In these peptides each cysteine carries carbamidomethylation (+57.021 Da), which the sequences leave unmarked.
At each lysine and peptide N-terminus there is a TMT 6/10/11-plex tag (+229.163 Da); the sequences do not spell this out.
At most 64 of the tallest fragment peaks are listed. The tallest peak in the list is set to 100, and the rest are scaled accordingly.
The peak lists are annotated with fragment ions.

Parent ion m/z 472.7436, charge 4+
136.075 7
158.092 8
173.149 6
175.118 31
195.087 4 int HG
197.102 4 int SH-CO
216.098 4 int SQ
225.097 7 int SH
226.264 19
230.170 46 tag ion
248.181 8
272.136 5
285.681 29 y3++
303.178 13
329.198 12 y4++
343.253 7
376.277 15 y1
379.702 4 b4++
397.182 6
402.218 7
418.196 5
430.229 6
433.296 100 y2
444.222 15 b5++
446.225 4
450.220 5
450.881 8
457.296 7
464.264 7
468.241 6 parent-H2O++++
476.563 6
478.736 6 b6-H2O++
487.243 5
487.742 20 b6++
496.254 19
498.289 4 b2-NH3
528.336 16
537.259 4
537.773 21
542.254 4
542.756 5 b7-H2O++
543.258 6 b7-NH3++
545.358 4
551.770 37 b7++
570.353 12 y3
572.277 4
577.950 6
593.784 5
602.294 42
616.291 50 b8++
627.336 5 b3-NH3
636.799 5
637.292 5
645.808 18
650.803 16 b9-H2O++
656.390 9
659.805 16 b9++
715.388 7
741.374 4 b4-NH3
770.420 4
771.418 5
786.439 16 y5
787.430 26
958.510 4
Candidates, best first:
#1 ERENESQESHGK | 99%
Elemental formula: C71[13C]8H128N22[15N]2O29 | Precursor mass error: -1.9 ppm | Explained intensity: 54% | Bonds covered: 8 of 11 | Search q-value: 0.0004 | Source protein: DIS3-like exonuclease 1 (DIS3L, Q8TF46) | Protein positions: 212-223 | Residues the ladder does not order: E1-N4

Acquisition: This sample is of Homo sapiens origin. The digesting enzyme was trypsin. MS2 spectra: HCD, acquired on Orbitrap Fusion.